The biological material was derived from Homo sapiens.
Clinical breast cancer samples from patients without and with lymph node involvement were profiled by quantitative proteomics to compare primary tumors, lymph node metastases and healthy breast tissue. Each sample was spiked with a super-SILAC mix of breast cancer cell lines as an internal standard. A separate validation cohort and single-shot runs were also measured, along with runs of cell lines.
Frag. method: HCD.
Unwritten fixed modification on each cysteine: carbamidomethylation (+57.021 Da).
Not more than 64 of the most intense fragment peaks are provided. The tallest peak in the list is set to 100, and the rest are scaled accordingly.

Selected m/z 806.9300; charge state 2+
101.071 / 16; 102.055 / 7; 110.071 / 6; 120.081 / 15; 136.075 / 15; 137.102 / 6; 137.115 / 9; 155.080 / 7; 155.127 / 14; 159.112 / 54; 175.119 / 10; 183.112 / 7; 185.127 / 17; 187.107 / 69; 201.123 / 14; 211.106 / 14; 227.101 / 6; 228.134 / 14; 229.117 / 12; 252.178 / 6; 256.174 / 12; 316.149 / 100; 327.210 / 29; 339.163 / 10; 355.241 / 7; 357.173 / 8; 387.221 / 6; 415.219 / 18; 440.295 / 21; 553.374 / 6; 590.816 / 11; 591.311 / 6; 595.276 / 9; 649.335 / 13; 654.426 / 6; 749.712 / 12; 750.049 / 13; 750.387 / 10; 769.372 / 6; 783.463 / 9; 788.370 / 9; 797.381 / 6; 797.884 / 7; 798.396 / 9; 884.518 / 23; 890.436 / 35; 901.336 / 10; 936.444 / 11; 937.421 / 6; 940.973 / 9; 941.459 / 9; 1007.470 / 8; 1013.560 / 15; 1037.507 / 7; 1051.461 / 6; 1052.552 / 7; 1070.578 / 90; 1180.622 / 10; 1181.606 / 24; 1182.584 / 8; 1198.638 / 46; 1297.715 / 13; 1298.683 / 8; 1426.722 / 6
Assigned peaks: 175.119 [y1]; 1297.715 [y11]; 102.055 [a1]; 101.071 [immonium Q]
Possible peptides:
- EGQVQGESQPLKRR via the M+1 peak | 0.60
Neutral mass: 1611.845 Da (M+1 peak)